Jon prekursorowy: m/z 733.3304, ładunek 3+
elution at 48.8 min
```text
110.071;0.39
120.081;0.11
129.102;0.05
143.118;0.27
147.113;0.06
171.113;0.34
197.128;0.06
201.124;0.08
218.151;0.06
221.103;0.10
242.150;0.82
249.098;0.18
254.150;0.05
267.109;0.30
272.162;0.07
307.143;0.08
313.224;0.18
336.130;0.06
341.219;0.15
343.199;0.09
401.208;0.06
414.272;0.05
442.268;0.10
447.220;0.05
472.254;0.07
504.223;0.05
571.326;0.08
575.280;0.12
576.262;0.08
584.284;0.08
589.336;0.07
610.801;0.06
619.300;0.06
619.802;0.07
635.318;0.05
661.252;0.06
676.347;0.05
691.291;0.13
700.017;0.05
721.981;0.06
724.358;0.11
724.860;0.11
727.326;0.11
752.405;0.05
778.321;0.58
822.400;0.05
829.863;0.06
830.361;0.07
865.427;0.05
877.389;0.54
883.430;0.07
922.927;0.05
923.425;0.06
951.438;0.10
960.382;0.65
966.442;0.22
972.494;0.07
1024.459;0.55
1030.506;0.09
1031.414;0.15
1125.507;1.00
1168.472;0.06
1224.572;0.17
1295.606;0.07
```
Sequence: EHSSVLVMFHAPW(ox)C(cam)GHC(cam)K, 85%; or EHSSVLVMFHAP(ox)WC(cam)GHC(cam)K, 10%
The site of the modification is ambiguous.
Modifications: oxidation on W13, carbamidomethylation on C14 and carbamidomethylation on C17
Chemical formula: C96H140N28O26S3
Precursor error: +1.7 ppm
Protein: Protein disulfide-isomerase A5 (Pdia5, Q921X9)
Protein positions: 290-307
Species: Mus musculus
Observed mass: 2196.969 Da
Residues whose order the peaks leave open: E1-H2, S4-V5, L6-V7, P12-W13, C14-H16
Interpreted peaks for the leading candidate:
```text
110.071;0.39 H immonium
120.081;0.11 F immonium
129.102;0.05 y1-H2O
143.118;0.27 none
147.113;0.06 y1
171.113;0.34 none
197.128;0.06 none
201.124;0.08 none
218.151;0.06 none
221.103;0.10 none
242.150;0.82 none
249.098;0.18 b2-H2O
254.150;0.05 none
267.109;0.30 b2
272.162;0.07 none
307.143;0.08 y2
313.224;0.18 none
336.130;0.06 b3-H2O
341.219;0.15 none
343.199;0.09 none
401.208;0.06 none
414.272;0.05 none
442.268;0.10 none
447.220;0.05 none
472.254;0.07 none
504.223;0.05 none
571.326;0.08 none
575.280;0.12 b10-H2O²⁺
576.262;0.08 none
584.284;0.08 b10²⁺
589.336;0.07 none
610.801;0.06 b11-H2O²⁺
619.300;0.06 none
619.802;0.07 b11²⁺
635.318;0.05 b6-H2O
661.252;0.06 y5
676.347;0.05 none
691.291;0.13 none
700.017;0.05 none
721.981;0.06 none
724.358;0.11 none
724.860;0.11 none
727.326;0.11 precursor-H2O³⁺
752.405;0.05 b7
778.321;0.58 none
822.400;0.05 none
829.863;0.06 y13²⁺
830.361;0.07 y13²⁺ 13C
865.427;0.05 b8-H2O
877.389;0.54 none
883.430;0.07 b8
922.927;0.05 y15²⁺
923.425;0.06 y15²⁺ 13C
951.438;0.10 none
960.382;0.65 y7
966.442;0.22 y16²⁺
972.494;0.07 none
1024.459;0.55 none
1030.506;0.09 b9
1031.414;0.15 y8
1125.507;1.00 none
1168.472;0.06 y9
1224.572;0.17 none
1295.606;0.07 none
```
Apparently also in the isolation window: GLAVTFVSDENDAK [z=2] - 171.11 b2; 218.15 y2; 242.15 b3; 341.22 b4; 442.27 b5; 447.22 y4; 576.26 y5; 589.34 b6; 691.29 y6; 778.32 y7; 877.39 y8; 1024.46 y9; 1125.51 y10; 1224.57 y11; 1295.61 y12

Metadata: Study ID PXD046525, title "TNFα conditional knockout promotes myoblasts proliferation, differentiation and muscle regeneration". Derived from Mus musculus. Experimental condition: material: primary myoblasts; genotype: floxed control (Tnf flox); time: 2 days differentiation; extract: nuclear protein fraction. The peptides come from proteins digested with trypsin. Acquisition details: instrument Orbitrap Exploris 480, fragmentation HCD.